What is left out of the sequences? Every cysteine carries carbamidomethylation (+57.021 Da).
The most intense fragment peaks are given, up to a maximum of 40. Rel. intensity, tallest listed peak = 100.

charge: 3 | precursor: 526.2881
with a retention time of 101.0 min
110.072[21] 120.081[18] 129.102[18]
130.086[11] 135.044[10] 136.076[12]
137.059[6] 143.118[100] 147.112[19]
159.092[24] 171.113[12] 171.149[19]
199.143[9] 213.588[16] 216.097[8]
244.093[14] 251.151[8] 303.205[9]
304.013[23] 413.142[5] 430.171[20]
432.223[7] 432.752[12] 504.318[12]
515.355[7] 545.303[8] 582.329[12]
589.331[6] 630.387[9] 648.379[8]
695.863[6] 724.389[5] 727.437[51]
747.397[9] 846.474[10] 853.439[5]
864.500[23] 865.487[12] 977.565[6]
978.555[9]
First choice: GINEWIHPDIVGVK
ID confidence: 0.99
PTMs: none | Error: +1.0 ppm | Intensity explained: 66% | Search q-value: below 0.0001 | Protein match: HrgA protein (hrgA, A0AAI8MQ74) | Location: 137-150 | Neutral mass: 1575.842 Da | Order not fixed by the main ion series: G1-I2, N3-E4, I10-V11, G12-V13
Marked peaks: 147.112 (y1), 303.205 (y3), 515.355 (y5), 630.387 (y6), 727.437 (y7), 864.500 (y8), 432.752 (y8++), 977.565 (y9), 582.329 (y10++), 171.113 (b2), 129.102 (y1-H2O), 130.086 (y1-NH3), 846.474 (y8-H2O), 143.118 (a2), 216.097 (int(NE-CO)), 244.093 (int(NE)), 251.151 (int(IH)), 430.171 (int(NEW)), 110.072 (imm(H)), 159.092 (imm(W))

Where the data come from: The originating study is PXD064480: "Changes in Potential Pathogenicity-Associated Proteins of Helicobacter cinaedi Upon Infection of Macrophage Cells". The sample originates from Helicobacter cinaedi CCUG 18818 = ATCC BAA-847. The sample: strain: ATCC BAA-847. Protease for the digest: trypsin. Spectra were acquired on Q Exactive HF.